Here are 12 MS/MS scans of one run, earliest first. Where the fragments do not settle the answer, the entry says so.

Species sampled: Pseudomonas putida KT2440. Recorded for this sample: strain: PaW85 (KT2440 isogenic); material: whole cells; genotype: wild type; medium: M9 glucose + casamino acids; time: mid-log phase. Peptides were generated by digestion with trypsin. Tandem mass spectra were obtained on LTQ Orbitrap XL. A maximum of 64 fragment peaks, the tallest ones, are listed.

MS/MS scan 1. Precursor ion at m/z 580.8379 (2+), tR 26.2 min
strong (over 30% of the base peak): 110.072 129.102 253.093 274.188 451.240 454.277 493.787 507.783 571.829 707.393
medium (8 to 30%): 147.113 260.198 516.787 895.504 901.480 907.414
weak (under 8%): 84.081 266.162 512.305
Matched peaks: 147.113 y(1) +K | 260.198 y(2) +I | 454.277 y(4) +GH | 895.504 y(8) | 512.305 y(9)²⁺ +K | 266.162 b(2) +HK | 707.393 b(6) | 901.480 b(8) +GH | 451.240 b(8)²⁺ | 507.783 b(9)²⁺ +I | 129.102 y(1)-H2O | 571.829 precursor-H2O²⁺ | 84.081 imm. K-NH3 | 110.072 imm. H
Sequence: HKGRLN[Deamidated]GHIK
Confidence: 99%
Error: +3.3 ppm
Observed mass: 1159.661 Da

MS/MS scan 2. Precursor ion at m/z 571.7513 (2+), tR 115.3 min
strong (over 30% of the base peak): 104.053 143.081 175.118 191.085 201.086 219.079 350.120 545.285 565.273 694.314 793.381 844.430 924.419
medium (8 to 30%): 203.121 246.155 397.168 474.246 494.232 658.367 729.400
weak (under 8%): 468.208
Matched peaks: 175.118 y(1) +R | 494.232 y(4) +GFD | 565.273 y(5) +A | 694.314 y(6) +E | 793.381 y(7) +V | 924.419 y(8) +M | 219.079 b(2) +AM[Oxidation] | 350.120 b(3) +M | 191.085 a(2) | 201.086 internal EA | 104.053 imm. M
Sequence: AM[Oxidation]MVEAGFDR
Confidence: 80%
Lower-ranked matches: SMMVEAGFDR - 10%
More than one sequence is compatible with the scan.
Observed mass: 1141.488 Da

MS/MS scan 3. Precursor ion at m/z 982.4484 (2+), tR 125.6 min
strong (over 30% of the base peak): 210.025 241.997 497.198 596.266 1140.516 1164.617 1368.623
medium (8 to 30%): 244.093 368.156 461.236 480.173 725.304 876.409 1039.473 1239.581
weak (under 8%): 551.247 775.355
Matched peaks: 461.236 y(4) | 775.355 y(7) +NAE | 876.409 y(8) +T | 1039.473 y(9) +Y | 1140.516 y(10) +T | 1239.581 y(11) +V | 1368.623 y(12) +E | 368.156 b(4) | 497.198 b(5) +E | 596.266 b(6) +V | 725.304 b(7) +E | 480.173 b(5)-NH3 | 244.093 internal NE
Sequence: VN[Ammonia-loss]GNEVEVTYTNAEGEQK
Confidence: 35%
Lower-ranked matches: VNGN[Ammonia-loss]EVEVTYTNAEGEQK - 35%
The fragments leave the site open.
Observed mass: 1962.882 Da

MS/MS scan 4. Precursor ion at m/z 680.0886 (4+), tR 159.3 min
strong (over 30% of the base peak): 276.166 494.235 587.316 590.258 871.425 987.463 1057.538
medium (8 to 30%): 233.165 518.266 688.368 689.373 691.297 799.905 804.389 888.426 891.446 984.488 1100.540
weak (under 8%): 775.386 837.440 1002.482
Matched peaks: 518.266 y(4) | 775.386 y(6) +AW | 987.463 y(8) +PD | 494.235 y(8)²⁺ | 799.905 b(16)²⁺
Sequence: ALEDAARKEGTVNSVGMPDAWANWK selected as M+1
Confidence: 55%
Observed mass: 2716.325 Da (M+1 peak)

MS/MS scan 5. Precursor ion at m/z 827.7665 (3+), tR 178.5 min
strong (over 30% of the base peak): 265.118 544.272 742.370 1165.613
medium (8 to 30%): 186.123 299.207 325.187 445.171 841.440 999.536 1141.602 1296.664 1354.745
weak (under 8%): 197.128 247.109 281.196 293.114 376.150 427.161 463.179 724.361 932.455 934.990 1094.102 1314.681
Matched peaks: 544.272 y(5) | 742.370 y(7) +PT | 841.440 y(8) +V | 1165.613 y(11) +PVQ | 1094.102 y(21)²⁺ | 293.114 b(2) +EY | 1314.681 b(12) | 724.361 y(7)-H2O | 934.990 y(18)-NH3²⁺ | 376.150 b(3)-H2O | 463.179 b(4)-H2O | 1296.664 b(12)-H2O | 265.118 a(2) | 197.128 internal PV | 325.187 internal PVQ
Sequence: EYTSIQGVVHSLPVQVPTPNDAK selected as M+2
Confidence: 60%
Observed mass: 2480.278 Da (M+2 peak)

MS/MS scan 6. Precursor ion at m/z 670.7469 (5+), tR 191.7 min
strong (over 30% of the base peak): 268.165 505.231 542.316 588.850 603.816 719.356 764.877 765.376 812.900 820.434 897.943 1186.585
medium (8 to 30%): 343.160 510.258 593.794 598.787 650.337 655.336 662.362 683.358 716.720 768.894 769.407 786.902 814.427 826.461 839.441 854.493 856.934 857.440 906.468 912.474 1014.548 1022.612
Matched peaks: 826.461 y(7) | 1014.548 y(9) +ST | 1186.585 y(11) +GD | 593.794 y(11)²⁺ | 650.337 y(12)²⁺ +L | 764.877 y(14)²⁺ +ND | 510.258 y(14)³⁺ | 856.934 y(16)²⁺ +AI | 906.468 y(17)²⁺ +V | 598.787 b(10)²⁺ | 655.336 b(11)²⁺ +L | 719.356 b(12)²⁺ +Q | 768.894 b(13)²⁺ +V | 812.900 y(15)-NH3²⁺ | 897.943 y(17)-NH3²⁺ | 343.160 internal IND | 765.376 y(14)²⁺ M+1 | 857.440 y(16)²⁺ M+1
Sequence: ALYTQGYRQDLQVVAINDLGDSTMNAHLLK selected as M+2
Confidence: 90%
Observed mass: 3348.698 Da (M+2 peak)

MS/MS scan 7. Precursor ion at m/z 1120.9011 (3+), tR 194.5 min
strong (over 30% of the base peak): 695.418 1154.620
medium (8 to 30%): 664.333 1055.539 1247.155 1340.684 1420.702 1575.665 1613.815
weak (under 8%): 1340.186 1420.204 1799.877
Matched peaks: 695.418 y(6) | 1154.620 y(21)²⁺ | 1247.155 y(23)²⁺ +GQ | 1340.186 y(24)²⁺ +W | 1420.204 y(25)²⁺ +C[Carbamidomethyl] | 1420.702 b(26)-H2O²⁺ | 1340.684 y(24)²⁺ M+1
Sequence: AYTALC[Carbamidomethyl]WGQPALDSGSIDLPLRYDPPTKPR selected as M+2
Confidence: 60%
Observed mass: 3359.681 Da (M+2 peak)

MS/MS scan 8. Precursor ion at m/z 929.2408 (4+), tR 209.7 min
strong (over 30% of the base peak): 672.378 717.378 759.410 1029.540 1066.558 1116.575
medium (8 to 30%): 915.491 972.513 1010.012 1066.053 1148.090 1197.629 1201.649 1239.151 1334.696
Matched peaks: 672.378 y(7) | 759.410 y(8) +S | 915.491 y(10) +GV | 972.513 y(11) +G | 1029.540 y(12) +G | 1116.575 y(13) +S | 1197.629 y(14)-H2O | 1148.090 y(23)-NH3²⁺
Sequence: M[Oxidation]VVRQPLELTESTEKFDIYVTVSGGGVSGQAGAIR selected as M+3
Confidence: 60%
Observed mass: 3712.934 Da (M+3 peak)

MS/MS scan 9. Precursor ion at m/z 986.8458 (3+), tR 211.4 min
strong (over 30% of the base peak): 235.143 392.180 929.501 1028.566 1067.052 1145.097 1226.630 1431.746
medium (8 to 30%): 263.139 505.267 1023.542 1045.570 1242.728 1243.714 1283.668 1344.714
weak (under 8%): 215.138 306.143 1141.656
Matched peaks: 1023.542 y(19)²⁺ | 1067.052 y(20)²⁺ +S | 1145.097 y(22)²⁺ +GV | 1226.630 y(23)²⁺ +Y | 263.139 b(2) +YV | 392.180 b(3) +E | 505.267 b(4) +L | 235.143 a(2) | 215.138 internal TL
Sequence: YVELYGVSGQTLVAIDSGANVNFDRLR selected as M+2
Confidence: 60%
Observed mass: 2957.516 Da (M+2 peak)

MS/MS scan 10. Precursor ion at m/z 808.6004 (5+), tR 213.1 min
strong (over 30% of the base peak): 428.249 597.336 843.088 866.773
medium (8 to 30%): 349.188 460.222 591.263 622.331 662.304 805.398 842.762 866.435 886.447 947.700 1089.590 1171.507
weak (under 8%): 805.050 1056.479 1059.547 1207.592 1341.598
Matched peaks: 428.249 y(4) | 622.331 y(6) +GH | 1056.479 y(10) | 1171.507 y(11) +D | 1341.598 y(13) +GL | 886.447 y(17)²⁺ | 805.050 b(21)³⁺ | 842.762 b(22)³⁺ +I | 866.435 b(23)³⁺ +A | 662.304 y(13)-H2O²⁺ | 866.773 b(23)³⁺ M+1
Sequence: HLSEDEAQKTLDQALPFRDAFIAVGLDSSEMGHPPSK selected as M+2
Confidence: 85%
Observed mass: 4037.966 Da (M+2 peak)

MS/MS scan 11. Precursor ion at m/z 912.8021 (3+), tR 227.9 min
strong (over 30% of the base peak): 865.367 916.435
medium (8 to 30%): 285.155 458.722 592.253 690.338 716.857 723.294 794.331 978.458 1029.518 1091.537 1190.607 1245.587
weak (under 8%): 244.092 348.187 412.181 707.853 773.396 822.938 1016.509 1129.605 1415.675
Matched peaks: 348.187 y(3) +NSK | 592.253 y(5) +DE | 723.294 y(6) +M | 794.331 y(7) +A | 865.367 y(8) +A | 978.458 y(9) +L | 1091.537 y(10) +L | 1190.607 y(11) +V | 1016.509 b(9) | 1129.605 b(10) +I | 716.857 b(13)²⁺ +SSE | 773.396 b(14)²⁺ +L | 822.938 b(15)²⁺ +V | 1415.675 b(13)-NH3 | 707.853 b(13)-H2O²⁺ | 244.092 internal DQ
Sequence: LAQQKGDQFISSELVLLAAMDENSK selected as M+1
Confidence: 90%
Observed mass: 2735.384 Da (M+1 peak)

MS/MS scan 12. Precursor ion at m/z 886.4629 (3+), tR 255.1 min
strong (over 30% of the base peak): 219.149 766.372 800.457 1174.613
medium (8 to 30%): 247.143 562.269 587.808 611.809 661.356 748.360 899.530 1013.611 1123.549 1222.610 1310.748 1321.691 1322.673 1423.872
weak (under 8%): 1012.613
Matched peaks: 1174.613 y(10) | 587.808 y(10)²⁺ | 1321.691 y(11) +F | 661.356 y(11)²⁺ | 766.372 b(7) | 1123.549 b(10) +PPY | 562.269 b(10)²⁺ | 1222.610 b(11) +V | 611.809 b(11)²⁺ | 748.360 b(7)-H2O
Sequence: LAEEHSVPPYVIFPDSTLLEMLR selected as M+1
Confidence: 60%
Observed mass: 2656.367 Da (M+1 peak)